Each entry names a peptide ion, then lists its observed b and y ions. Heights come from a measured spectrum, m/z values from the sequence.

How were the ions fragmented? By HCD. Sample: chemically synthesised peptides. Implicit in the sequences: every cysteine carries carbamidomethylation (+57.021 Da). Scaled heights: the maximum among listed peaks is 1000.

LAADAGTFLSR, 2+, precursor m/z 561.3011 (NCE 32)
175.119=71 = y(1)
185.128=1000 = b(2)
256.166=126 = b(3)
262.151=91 = y(2)
312.179=5 = y(5)²⁺
340.690=1 = y(6)²⁺
371.193=142 = b(4)
375.235=83 = y(3)
433.722=3 = y(8)²⁺
442.230=26 = b(5)
469.241=3 = y(9)²⁺
499.251=6 = b(6)
504.759=4 = y(10)²⁺
522.303=160 = y(4)
600.299=3 = b(7)
623.351=136 = y(5)
680.373=618 = y(6)
747.367=3 = b(8)
751.410=598 = y(7)
860.451=1 = b(9)
866.437=467 = y(8)
937.474=781 = y(9)
1008.511=257 = y(10)

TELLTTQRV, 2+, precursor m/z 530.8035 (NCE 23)
118.086=20 = y(1)
231.098=165 = b(2)
344.182=115 = b(3)
402.246=13 = y(3)
415.758=18 = y(7)²⁺
457.266=38 = b(4)
472.264=35 = b(8)²⁺
503.294=1000 = y(4)
558.313=15 = b(5)
604.341=191 = y(5)
717.425=133 = y(6)
830.509=166 = y(7)

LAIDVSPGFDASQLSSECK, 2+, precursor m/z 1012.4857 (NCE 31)
147.113=36 = y(1)
185.128=436 = b(2)
298.213=92 = b(3)
307.143=161 = y(2)
413.239=518 = b(4)
436.186=39 = y(3)
512.308=101 = b(5)
523.218=129 = y(4)
599.340=100 = b(6)
610.250=260 = y(5)
636.282=10 = y(11)²⁺
696.393=23 = b(7)
713.319=303 = y(13)²⁺
723.334=184 = y(6)
756.835=101 = y(14)²⁺
851.393=67 = y(7)
920.425=13 = y(17)²⁺
938.425=104 = y(8)
1009.462=166 = y(9)
1124.489=147 = y(10)
1271.557=58 = y(11)
1328.579=157 = y(12)
1425.631=1000 = y(13)
1512.663=480 = y(14)
1611.732=55 = y(15)
1726.759=69 = y(16)

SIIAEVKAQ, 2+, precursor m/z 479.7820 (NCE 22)
147.076=34 = y(1)
201.123=667 = b(2)
218.114=25 = y(2)
287.663=5 = y(5)²⁺
314.207=353 = b(3)
323.182=8 = y(6)²⁺
346.208=87 = y(3)
379.724=793 = y(7)²⁺
385.245=121 = b(4)
436.266=17 = y(8)²⁺
445.277=212 = y(4)
514.287=43 = b(5)
574.320=498 = y(5)
613.356=30 = b(6)
645.357=1000 = y(6)
758.441=813 = y(7)
812.488=29 = b(8)